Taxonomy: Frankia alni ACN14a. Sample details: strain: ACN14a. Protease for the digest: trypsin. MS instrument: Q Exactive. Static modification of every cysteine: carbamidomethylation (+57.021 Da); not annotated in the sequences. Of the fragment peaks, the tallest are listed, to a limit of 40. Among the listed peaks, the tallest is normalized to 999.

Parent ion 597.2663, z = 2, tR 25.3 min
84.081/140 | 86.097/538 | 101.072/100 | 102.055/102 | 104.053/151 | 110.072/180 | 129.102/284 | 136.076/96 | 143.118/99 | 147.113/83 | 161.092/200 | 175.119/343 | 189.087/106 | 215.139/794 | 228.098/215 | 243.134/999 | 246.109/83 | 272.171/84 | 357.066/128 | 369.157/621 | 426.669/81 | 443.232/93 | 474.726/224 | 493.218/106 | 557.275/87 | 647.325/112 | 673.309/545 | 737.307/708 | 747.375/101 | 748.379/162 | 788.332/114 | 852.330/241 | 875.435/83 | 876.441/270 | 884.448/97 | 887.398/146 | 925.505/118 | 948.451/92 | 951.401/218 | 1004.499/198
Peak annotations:
175.12	y1
493.22	y4
737.31	y6
369.16	y6^2+
852.33	y7
426.67	y7^2+
951.40	y8
243.13	b2
673.31	y6-CH4SO
788.33	y7-CH4SO
887.40	y8-CH4SO
215.14	a2
86.10	imm L/I
102.06	imm E
104.05	imm M
Leading candidate: LEVDPM[+15.9949]SCAR
Assignment confidence: almost certain, 99%
PTMs: oxidation on M6
Elemental formula: C47H80N14O18S2
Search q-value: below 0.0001
Protein: Proteasome accessory factor PafA2 (FRAAL2870, Q0RLU0)
Taxon: Frankia alni
Observed mass: 1192.518 Da
Order not fixed by the main ion series: L1-E2, P5-M6, S7-A9